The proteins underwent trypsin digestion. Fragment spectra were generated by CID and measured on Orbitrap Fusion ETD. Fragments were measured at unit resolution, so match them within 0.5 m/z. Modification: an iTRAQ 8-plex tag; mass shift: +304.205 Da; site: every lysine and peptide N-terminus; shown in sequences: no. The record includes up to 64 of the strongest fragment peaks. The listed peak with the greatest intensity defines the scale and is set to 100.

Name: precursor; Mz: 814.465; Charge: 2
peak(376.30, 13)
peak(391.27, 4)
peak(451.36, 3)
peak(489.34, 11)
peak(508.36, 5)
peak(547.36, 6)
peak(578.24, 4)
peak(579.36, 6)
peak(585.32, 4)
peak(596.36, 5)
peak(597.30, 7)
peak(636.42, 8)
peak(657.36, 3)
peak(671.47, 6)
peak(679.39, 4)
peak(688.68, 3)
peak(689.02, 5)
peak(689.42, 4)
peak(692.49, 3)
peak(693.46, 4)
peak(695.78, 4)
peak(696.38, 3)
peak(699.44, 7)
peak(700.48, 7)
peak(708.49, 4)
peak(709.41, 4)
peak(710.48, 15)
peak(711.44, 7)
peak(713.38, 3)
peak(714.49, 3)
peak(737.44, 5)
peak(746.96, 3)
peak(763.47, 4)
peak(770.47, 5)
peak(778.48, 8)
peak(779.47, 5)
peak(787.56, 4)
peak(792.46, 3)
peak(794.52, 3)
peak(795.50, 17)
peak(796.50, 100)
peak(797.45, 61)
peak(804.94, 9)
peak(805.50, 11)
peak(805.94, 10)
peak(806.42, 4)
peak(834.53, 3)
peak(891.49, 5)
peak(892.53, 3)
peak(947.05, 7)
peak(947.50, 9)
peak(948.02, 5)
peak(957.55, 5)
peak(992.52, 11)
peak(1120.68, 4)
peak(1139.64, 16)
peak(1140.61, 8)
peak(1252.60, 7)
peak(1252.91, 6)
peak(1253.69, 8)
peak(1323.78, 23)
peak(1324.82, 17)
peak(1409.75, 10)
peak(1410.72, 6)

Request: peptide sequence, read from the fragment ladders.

Precursor at m/z 814.465 and 2+, hence neutral mass 1626.915 Da.

Starting from water plus a proton (19.018), the y series reads from the C-terminus:
y1 451.36: +432.34 = K(+304.21)
y2 508.36: +57.00 = G
y3 671.47: +163.11 = Y
y4 834.53: +163.06 = Y
y5 891.49: +56.96 = G
y6 992.52: +101.03 = T
y7 1139.64: +147.12 = F
y8 1252.60: +112.96 = L/I
Gap from the last y ion to MH+: 375.32 = A with the terminal +304.21

b series, read from the N-terminus, beginning at a proton (1.007):
b1 376.30: +375.29 = A with the terminal +304.21
b2 489.34: +113.04 = L/I
b3 636.42: +147.08 = F
b4 737.44: +101.02 = T
b5 794.52: +57.08 = G
b6 957.55: +163.03 = Y
b7 1120.68: +163.13 = Y
Beyond the last b ion, up to the whole peptide (MH+, less water): 489.23 = tentatively G + K(+304.21), order unknown

Matched to AIFTGYYGK, 1626.923 Da calc. The ladders do not distinguish L from I.

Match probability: 99%
Peak assignments:
451.36: y1
508.36: y2
671.47: y3
834.53: y4
891.49: y5
992.52: y6
1139.64: y7
1252.60: y8
376.30: b1
489.34: b2
636.42: b3
737.44: b4
794.52: b5
957.55: b6
1120.68: b7
805.50: precursor-H2O(2+)
892.53: y5+i
1140.61: y7+i